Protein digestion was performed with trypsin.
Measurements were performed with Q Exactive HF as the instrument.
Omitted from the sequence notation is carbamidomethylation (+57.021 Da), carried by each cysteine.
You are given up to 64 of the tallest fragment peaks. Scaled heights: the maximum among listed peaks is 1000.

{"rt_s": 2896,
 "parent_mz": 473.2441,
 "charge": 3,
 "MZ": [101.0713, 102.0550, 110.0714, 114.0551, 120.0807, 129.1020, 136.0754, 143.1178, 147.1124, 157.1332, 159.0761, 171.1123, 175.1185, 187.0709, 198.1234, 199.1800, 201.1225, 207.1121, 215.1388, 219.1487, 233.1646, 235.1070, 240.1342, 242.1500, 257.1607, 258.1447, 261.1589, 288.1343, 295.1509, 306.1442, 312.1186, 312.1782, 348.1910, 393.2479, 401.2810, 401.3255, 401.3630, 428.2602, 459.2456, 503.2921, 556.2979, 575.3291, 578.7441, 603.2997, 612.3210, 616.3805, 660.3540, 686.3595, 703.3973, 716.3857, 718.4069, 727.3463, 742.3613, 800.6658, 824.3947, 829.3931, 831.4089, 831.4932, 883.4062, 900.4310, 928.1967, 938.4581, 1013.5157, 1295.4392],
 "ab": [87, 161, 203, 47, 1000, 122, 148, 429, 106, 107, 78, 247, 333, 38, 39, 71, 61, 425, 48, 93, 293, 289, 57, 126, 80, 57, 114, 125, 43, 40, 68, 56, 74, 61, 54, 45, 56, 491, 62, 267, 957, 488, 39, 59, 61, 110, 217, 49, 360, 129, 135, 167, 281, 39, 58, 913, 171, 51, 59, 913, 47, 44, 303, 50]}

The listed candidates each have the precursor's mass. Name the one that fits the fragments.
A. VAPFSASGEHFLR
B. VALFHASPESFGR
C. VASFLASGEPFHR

C, sequence VASFLASGEPFHR.

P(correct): 99%
What each peak is: 102.0550 (imm. E), 110.0714 (imm. H), 120.0807 (imm. F), 143.1178 (a(2)), 159.0761 (internal AS), 171.1123 (b(2)), 175.1185 (y(1)), 187.0709 (internal GE), 207.1121 (internal SF-CO), 233.1646 (internal FL-CO), 235.1070 (internal SF), 240.1342 (b(3)-H2O), 258.1447 (b(3)), 261.1589 (internal FL), 288.1343 (internal ASF-H2O), 295.1509 (y(2)-NH3), 306.1442 (internal ASF), 312.1782 (y(2)), 348.1910 (internal SFL), 459.2456 (y(3)), 556.2979 (y(4)), 742.3613 (y(6)), 829.3931 (y(7)), 883.4062 (y(8)-NH3), 900.4310 (y(8)), 1013.5157 (y(9))